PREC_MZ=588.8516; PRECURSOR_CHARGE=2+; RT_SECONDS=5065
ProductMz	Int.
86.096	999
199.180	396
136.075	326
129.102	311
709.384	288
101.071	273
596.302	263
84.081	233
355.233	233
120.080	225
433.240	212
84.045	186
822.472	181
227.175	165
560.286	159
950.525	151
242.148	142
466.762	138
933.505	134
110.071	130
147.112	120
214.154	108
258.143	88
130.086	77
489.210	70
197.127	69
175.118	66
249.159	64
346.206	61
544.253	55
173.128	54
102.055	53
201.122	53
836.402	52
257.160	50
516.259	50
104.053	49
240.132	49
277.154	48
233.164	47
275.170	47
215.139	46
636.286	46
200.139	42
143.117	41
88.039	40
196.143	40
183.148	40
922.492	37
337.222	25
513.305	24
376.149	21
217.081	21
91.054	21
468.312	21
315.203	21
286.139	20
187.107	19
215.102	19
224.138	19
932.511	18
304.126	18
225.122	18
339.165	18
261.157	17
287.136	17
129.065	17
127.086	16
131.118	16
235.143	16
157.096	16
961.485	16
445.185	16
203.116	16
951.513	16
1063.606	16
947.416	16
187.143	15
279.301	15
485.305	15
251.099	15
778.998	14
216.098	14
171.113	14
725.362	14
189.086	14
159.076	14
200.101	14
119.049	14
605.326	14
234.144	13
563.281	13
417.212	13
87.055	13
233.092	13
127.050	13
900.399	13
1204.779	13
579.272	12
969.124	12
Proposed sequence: LLQILYSAQK, 0.99
Modified residues: none
Theoretical neutral mass: 1175.6914 Da
Error: -2.3 ppm
Intensity explained: 71%
Bonds covered: 9 of 9
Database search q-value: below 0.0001
Organism: Mytilus edulis
Fragment annotation: y1 147.112 | y2 275.170 | y3 346.206 | y4 433.240 | y5 596.302 | y6 709.384 | y7 822.472 | y8 950.525 | y9 1063.606 | b2 227.175 | b3 355.233 | b4 468.312 | y1-H2O 129.102 | y1-NH3 130.086 | y2-H2O 257.160 | y2-NH3 258.143 | y5-NH3 579.272 | y8-H2O 932.511 | y8-NH3 933.505 | y8-H2O++ 466.762 | b3-H2O 337.222 | a2 199.180 | internal SA 159.076 | internal AQ 200.101 | internal LQ-CO 214.154 | internal LQ 242.148 | internal LY-CO 249.159 | internal LY 277.154 | internal SAQ 287.136 | imm(Q-NH3) 84.045 | imm(K-NH3) 84.081 | imm(L/I) 86.096 | imm(Q) 101.071 | imm(Y) 136.075

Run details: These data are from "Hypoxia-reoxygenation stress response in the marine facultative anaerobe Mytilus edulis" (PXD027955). The material is from Mytilus edulis. Recorded for this sample: material: digestive gland mitochondria; extract: phosphoprotein enrichment; treatment: hypoxia-reoxygenation (10 min anoxia, 15 min reoxygenation). The protein sample was treated with trypsin for digestion. The experiment used Q Exactive as its mass spectrometer.